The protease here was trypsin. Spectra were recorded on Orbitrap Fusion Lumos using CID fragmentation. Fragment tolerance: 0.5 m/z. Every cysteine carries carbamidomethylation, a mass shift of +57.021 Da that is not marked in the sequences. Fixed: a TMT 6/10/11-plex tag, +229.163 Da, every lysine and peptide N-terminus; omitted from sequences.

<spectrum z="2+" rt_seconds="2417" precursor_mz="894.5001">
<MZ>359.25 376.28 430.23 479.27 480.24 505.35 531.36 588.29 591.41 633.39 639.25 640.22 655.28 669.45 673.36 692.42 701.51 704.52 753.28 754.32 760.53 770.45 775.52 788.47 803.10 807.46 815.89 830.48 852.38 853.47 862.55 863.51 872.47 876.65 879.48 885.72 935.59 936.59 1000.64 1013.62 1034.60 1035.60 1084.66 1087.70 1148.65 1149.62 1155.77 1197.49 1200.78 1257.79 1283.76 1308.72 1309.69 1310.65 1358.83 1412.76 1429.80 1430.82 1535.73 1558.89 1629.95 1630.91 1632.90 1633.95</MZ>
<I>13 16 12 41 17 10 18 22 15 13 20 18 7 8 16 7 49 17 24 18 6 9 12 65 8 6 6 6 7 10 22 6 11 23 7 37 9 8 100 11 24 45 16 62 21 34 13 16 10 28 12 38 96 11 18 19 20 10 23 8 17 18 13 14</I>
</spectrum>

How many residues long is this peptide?
13 residues long.

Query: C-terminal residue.
That is lysine (K).

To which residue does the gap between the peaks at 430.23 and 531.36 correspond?
Spacing 101.13 -> threonine (T), residue mass 101.05.

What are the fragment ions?
1000.64  y7
788.47  b6
1087.70  y8
701.51  b5
885.72  parent-H2O²⁺
1257.79  y10
588.29  b4
1429.80  y12
1412.76  b12
1358.83  y11
531.36  b3
704.52  y4
1084.66  b9
376.28  y1
1155.77  b10
633.39  y3
359.25  b1
775.52  y5
430.23  b2
1283.76  b11
1013.62  b8
505.35  y2
1200.78  y9
1430.82  y12 isotope
770.45  b6-H2O
760.53  a6

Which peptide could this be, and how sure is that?
1. EATGLSPQAAQEK (99%)

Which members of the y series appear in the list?
y1, y2, y3, y4, y5, y7, y8, y9, y10, y11 and y12.